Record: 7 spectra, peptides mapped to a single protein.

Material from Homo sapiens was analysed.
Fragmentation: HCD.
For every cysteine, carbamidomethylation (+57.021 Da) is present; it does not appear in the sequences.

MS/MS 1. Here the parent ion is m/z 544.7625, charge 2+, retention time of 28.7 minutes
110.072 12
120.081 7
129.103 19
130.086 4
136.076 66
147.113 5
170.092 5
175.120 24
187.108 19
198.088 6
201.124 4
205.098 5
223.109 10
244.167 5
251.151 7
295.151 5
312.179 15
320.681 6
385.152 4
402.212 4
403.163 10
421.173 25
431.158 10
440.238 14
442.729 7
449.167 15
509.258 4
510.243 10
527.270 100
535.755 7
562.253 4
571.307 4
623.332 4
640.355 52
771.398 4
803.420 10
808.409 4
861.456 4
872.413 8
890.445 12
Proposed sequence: [Gln->pyro-Glu]-QSSYLSQHR
Confidence: very strong
Assigned peaks:
* 110.072 = H immonium
* 136.076 = Y immonium
* 175.120 = y1+
* 201.124 = int. LS
* 295.151 = y2-NH3+
* 312.179 = y2+
* 320.681 = y5++
* 402.212 = y6++
* 421.173 = a4+
* 431.158 = b4-H2O+
* 440.238 = y3+
* 449.167 = b4+
* 509.258 = y4-H2O+
* 510.243 = y4-NH3+
* 527.270 = y4+
* 535.755 = parent-H2O++
* 562.253 = b5+
* 623.332 = y5-NH3+
* 640.355 = y5+
* 803.420 = y6+
* 890.445 = y7+

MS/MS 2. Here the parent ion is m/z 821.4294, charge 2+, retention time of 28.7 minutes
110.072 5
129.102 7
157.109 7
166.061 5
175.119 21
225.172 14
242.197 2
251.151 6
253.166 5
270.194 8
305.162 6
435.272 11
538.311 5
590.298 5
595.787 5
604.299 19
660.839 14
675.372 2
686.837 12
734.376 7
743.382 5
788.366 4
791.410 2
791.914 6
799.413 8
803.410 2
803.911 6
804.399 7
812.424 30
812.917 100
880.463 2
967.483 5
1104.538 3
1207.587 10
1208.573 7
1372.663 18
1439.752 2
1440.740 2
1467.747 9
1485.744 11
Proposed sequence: RLPGNHSTSQEIFR
Confidence: very strong
Assigned peaks:
* 110.072 = H immonium
* 157.109 = y1-H2O+
* 175.119 = y1+
* 242.197 = a2+
* 253.166 = b2-NH3+
* 270.194 = b2+
* 305.162 = y2-NH3+
* 435.272 = y3+
* 538.311 = b5+
* 595.787 = b11-NH3++
* 604.299 = b11++
* 660.839 = b12++
* 675.372 = b6+
* 686.837 = y12++
* 734.376 = b13++
* 743.382 = y13++
* 812.424 = parent-H2O++
* 812.917 = parent-NH3++
* 880.463 = y7+
* 967.483 = y8+
* 1104.538 = y9+
* 1207.587 = b11+
* 1372.663 = y12+
* 1439.752 = a13+
* 1467.747 = b13+
* 1485.744 = y13+

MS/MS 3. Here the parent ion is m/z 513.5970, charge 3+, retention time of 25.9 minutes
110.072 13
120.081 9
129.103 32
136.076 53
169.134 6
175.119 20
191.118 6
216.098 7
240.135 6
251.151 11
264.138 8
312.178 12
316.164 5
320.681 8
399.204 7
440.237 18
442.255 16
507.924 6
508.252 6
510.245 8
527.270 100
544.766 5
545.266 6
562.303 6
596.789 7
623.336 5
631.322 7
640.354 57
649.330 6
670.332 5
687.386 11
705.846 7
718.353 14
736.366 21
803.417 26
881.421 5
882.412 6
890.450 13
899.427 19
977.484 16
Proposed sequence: KAFSQSSYLSQHR
Confidence: very strong
Assigned peaks:
* 110.072 = H immonium
* 120.081 = F immonium
* 136.076 = Y immonium
* 175.119 = y1+
* 216.098 = int. SQ
* 264.138 = y4++
* 312.178 = y2+
* 316.164 = b6-H2O++
* 320.681 = y5++
* 440.237 = y3+
* 507.924 = parent-NH3+++
* 510.245 = y4-NH3+
* 527.270 = y4+
* 544.766 = y9-NH3++
* 545.266 = y9-NH3++ 13C
* 562.303 = b5+
* 596.789 = y10++
* 631.322 = b6-H2O+
* 640.354 = y5+
* 649.330 = b6+
* 705.846 = y12++
* 718.353 = b7-H2O+
* 736.366 = b7+
* 803.417 = y6+
* 881.421 = b8-H2O+
* 890.450 = y7+
* 899.427 = b8+
* 977.484 = y8+

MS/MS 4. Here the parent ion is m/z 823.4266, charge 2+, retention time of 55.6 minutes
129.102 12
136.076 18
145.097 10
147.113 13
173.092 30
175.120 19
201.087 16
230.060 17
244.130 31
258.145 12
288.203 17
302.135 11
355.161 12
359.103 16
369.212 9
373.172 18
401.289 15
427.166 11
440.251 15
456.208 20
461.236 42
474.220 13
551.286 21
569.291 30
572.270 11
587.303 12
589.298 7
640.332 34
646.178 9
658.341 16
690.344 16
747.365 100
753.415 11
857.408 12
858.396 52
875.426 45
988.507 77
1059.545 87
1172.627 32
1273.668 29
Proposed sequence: TAAETLALQGTQGQEK
Confidence: very strong
Assigned peaks:
* 129.102 = y1-H2O+
* 145.097 = a2+
* 147.113 = y1+
* 173.092 = b2+
* 201.087 = int. AE
* 244.130 = b3+
* 258.145 = y2-H2O+
* 302.135 = int. AET
* 355.161 = b4-H2O+
* 373.172 = b4+
* 456.208 = b5-H2O+
* 461.236 = y4+
* 474.220 = b5+
* 569.291 = b6-H2O+
* 572.270 = y5-NH3+
* 587.303 = b6+
* 589.298 = y5+
* 640.332 = b7-H2O+
* 658.341 = b7+
* 690.344 = y6+
* 747.365 = y7+
* 753.415 = b8-H2O+
* 857.408 = y8-H2O+
* 858.396 = y8-NH3+
* 875.426 = y8+
* 988.507 = y9+
* 1059.545 = y10+
* 1172.627 = y11+
* 1273.668 = y12+

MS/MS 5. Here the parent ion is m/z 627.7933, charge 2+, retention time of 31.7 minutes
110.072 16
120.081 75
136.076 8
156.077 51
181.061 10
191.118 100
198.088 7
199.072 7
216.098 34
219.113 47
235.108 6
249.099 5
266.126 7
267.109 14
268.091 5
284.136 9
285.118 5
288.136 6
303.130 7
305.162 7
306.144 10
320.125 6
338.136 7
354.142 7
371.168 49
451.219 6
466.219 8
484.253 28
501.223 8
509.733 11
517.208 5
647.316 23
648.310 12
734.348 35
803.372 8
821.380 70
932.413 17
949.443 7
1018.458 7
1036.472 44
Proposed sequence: AFSQSSYLSQH
Confidence: very strong
Assigned peaks:
* 110.072 = H immonium
* 120.081 = F immonium
* 136.076 = Y immonium
* 156.077 = y1+
* 191.118 = a2+
* 198.088 = int. SQ-H2O
* 216.098 = int. SQ
* 219.113 = b2+
* 235.108 = int. FS
* 266.126 = y2-H2O+
* 267.109 = y2-NH3+
* 284.136 = y2+
* 285.118 = int. SQS-H2O
* 288.136 = b3-H2O+
* 303.130 = int. SQS
* 306.144 = b3+
* 320.125 = int. SSY-H2O
* 338.136 = int. SSY
* 354.142 = y3-NH3+
* 371.168 = y3+
* 451.219 = int. SSYL
* 466.219 = y8-H2O++
* 484.253 = y4+
* 509.733 = y9-H2O++
* 647.316 = y5+
* 734.348 = y6+
* 803.372 = y7-H2O+
* 821.380 = y7+
* 932.413 = y8-NH3+
* 949.443 = y8+
* 1018.458 = y9-H2O+
* 1036.472 = y9+

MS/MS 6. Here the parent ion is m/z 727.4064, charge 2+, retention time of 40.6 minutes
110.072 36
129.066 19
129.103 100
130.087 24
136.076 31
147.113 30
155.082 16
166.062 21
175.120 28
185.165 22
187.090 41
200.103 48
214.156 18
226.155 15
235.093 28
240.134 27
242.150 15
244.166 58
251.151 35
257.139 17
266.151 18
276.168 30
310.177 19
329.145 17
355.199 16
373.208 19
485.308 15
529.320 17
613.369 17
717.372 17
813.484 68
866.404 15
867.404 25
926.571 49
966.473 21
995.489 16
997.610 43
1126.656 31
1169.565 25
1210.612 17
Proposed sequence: GAAQEALSIQLQPK
Confidence: very strong
Assigned peaks:
* 129.066 = b2+
* 129.103 = y1-H2O+
* 130.087 = y1-NH3+
* 147.113 = y1+
* 200.103 = b3+
* 226.155 = y2-H2O+
* 244.166 = y2+
* 329.145 = int. AQE
* 355.199 = y3-NH3+
* 485.308 = y4+
* 613.369 = y5+
* 813.484 = y7+
* 926.571 = y8+
* 997.610 = y9+
* 1126.656 = y10+

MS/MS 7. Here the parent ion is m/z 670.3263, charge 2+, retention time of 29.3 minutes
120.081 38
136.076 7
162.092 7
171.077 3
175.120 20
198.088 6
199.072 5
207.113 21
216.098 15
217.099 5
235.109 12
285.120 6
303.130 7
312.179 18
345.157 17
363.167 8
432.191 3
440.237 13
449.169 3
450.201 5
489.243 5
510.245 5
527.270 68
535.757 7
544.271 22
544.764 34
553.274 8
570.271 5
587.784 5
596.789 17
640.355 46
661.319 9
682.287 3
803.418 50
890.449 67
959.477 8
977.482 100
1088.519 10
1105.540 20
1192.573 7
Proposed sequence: FSQSSYLSQHR
Confidence: very strong
Assigned peaks:
* 120.081 = F immonium
* 136.076 = Y immonium
* 175.120 = y1+
* 198.088 = int. SQ-H2O
* 207.113 = a2+
* 216.098 = int. SQ
* 217.099 = b2-H2O+
* 235.109 = b2+
* 285.120 = int. SQS-H2O
* 303.130 = int. SQS
* 312.179 = y2+
* 345.157 = b3-H2O+
* 363.167 = b3+
* 432.191 = b4-H2O+
* 440.237 = y3+
* 450.201 = b4+
* 489.243 = y8++
* 510.245 = y4-NH3+
* 527.270 = y4+
* 544.271 = y9-H2O++
* 544.764 = y9-NH3++
* 553.274 = y9++
* 587.784 = y10-H2O++
* 596.789 = y10++
* 640.355 = y5+
* 661.319 = parent-H2O++
* 682.287 = b6-H2O+
* 803.418 = y6+
* 890.449 = y7+
* 959.477 = y8-H2O+
* 977.482 = y8+
* 1088.519 = y9-NH3+
* 1105.540 = y9+
* 1192.573 = y10+

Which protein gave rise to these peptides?
Zinc finger protein 232 (ZNF232, Q9UNY5).

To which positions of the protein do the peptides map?
TAAETLALQGTQGQEK (33-48), RLPGNHSTSQEIFR (66-79), GAAQEALSIQLQPK (187-200), KAFSQSSYLSQHR (394-406), AFSQSSYLSQH (395-405), FSQSSYLSQHR (396-406), QSSYLSQHR (398-406).

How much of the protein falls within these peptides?
The coverage comes to 57 of 444 residues, or 13%.